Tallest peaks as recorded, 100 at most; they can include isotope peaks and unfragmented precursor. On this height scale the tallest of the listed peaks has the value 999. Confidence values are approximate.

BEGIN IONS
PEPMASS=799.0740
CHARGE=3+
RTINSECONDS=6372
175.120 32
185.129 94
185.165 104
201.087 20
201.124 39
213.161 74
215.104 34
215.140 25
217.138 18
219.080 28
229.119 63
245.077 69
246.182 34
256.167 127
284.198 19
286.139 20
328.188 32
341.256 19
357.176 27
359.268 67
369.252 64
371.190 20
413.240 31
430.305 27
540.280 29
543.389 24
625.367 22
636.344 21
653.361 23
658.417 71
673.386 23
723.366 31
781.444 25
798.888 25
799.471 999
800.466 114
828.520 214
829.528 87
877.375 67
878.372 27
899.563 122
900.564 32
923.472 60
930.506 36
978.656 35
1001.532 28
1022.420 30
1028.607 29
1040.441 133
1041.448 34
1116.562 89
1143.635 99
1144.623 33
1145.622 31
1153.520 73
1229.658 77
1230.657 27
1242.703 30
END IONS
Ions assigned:
| m/z | ion |
|---|---|
| 246.182 | y2 +VK |
| 359.268 | y3 +L |
| 430.305 | y4 +A |
| 543.389 | y5 +L |
| 658.417 | y6 +D |
| 828.520 | y8 +GI |
| 899.563 | y9 +A |
| 1028.607 | y10 +E |
| 1143.635 | y11 +D |
| 1242.703 | y12 +V |
| 213.161 | b2 +VI |
| 284.198 | b3 +A |
| 877.375 | b9 |
| 1040.441 | b10 +Y |
| 1153.520 | b11 +I |
| 341.256 | y3-H2O |
| 1022.420 | b10-H2O |
| 185.165 | a2 |
| 185.129 | int(IA) |
| 201.087 | int(EA) |
| 201.124 | int(ID-CO) |
| 215.104 | int(VD) |
| 229.119 | int(ID) |
| 245.077 | int(DE) |
| 286.139 | int(GID) |
| 328.188 | int(IVD) |
| 357.176 | int(AGID) |
| 413.240 | int(IDLA) |
| 829.528 | y8 M+1 |
| 878.372 | b9 M+1 |
| 900.564 | y9 M+1 |
| 1041.448 | b10 M+1 |
Ranking:
1. VIAC[+57.0215]SDSSGYIVDEAGIDLALVK | very high
Chemical formula: C104H171N25O37S
Monoisotopic mass: 2394.1988 Da
Bonds covered: 14 of 22
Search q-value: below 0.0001
From protein: Glutamate dehydrogenase (Pden_3872, A1B8U4)
Position in protein: 260-282
Measured neutral mass: 2394.200 Da

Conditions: This sample is of Paracoccus denitrificans PD1222 origin. Recorded for this sample: strain: PD1222; material: cells; time: mid-exponential phase; extract: SDS lysate, tryptic peptides (SP3). Proteolysis: trypsin. Analysis was carried out on Q Exactive.